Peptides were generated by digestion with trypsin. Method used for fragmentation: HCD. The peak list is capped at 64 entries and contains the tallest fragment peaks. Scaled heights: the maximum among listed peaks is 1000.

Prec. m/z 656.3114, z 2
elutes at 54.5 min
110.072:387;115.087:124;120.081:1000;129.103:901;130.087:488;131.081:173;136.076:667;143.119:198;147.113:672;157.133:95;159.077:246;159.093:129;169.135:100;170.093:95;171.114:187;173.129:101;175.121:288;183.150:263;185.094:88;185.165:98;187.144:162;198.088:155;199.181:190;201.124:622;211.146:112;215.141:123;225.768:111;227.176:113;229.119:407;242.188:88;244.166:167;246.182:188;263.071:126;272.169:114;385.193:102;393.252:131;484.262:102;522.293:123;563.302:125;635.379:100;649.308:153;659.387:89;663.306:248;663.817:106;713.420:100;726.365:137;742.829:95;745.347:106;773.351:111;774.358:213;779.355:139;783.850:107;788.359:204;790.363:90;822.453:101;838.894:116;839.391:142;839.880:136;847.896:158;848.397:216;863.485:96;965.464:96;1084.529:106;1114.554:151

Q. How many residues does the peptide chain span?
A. 11 residues long.

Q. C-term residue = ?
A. Residue: lysine (K).

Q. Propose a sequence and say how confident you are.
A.
1. M[+15.9949]DGEDLLEFVK 0.99

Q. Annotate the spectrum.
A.
147.113	y1
246.182	y2
393.252	y3
522.293	y4
635.379	y5
863.485	y7
263.071	b2
129.103	y1-H2O
130.087	y1-NH3
120.081	F immonium

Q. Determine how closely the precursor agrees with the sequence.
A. A theoretical m/z of 656.3105 puts the error at +1.4 ppm.